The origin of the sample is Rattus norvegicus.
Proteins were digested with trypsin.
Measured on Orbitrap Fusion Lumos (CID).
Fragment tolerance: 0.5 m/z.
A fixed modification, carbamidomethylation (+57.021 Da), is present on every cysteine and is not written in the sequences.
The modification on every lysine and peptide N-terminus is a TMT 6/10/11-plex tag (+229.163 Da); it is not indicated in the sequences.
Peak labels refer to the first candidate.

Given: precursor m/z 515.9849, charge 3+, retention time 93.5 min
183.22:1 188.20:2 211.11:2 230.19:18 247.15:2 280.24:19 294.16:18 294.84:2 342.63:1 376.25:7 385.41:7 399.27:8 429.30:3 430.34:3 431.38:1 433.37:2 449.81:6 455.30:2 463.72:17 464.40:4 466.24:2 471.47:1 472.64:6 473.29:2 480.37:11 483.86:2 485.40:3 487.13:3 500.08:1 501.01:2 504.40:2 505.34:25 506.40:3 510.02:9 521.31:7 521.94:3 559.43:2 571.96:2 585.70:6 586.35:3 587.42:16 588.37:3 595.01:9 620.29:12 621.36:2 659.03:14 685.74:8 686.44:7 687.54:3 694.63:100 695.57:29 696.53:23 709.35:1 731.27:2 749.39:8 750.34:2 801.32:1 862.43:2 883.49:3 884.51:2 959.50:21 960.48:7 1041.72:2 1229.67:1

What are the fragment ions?
  376.25 y1
  505.34 y2
  620.29 y3
  749.39 y4
  862.43 y5
  959.50 y6
  480.37 y6^2
  587.42 b1
  294.16 b1^2
  399.27 b3^2
  463.72 b4^2
  521.31 b5^2
  585.70 b6^2
  559.43 a1
  510.02 precursor-H2O^3
  506.40 y2 iso1
  588.37 b1 iso1
  621.36 y3 iso1
  750.34 y4 iso1
  960.48 y6 iso1

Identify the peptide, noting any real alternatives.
{"KPLEDEK": "99%"}